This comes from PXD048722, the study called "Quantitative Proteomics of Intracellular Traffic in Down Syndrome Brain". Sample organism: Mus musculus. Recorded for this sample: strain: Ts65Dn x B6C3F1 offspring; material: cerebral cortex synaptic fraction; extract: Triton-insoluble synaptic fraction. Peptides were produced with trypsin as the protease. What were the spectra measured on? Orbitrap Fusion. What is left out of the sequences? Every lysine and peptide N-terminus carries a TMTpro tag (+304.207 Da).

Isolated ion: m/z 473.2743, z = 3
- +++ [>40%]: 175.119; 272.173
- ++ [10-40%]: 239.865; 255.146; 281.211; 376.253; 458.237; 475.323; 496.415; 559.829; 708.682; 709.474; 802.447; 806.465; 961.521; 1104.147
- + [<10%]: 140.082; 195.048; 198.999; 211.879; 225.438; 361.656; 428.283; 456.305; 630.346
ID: AVLRTDGEPR [99%]
Monoisotopic mass: 1416.8010 Da
Error: +0.1 ppm
Precursor neutral mass: 1416.801 Da
Residues whose order the peaks leave open: L3-D6, G7-E8
Annotated peaks:
175.12	y1
255.15	y2-NH3
272.17	y2
376.25	b1
458.24	y4
475.32	b2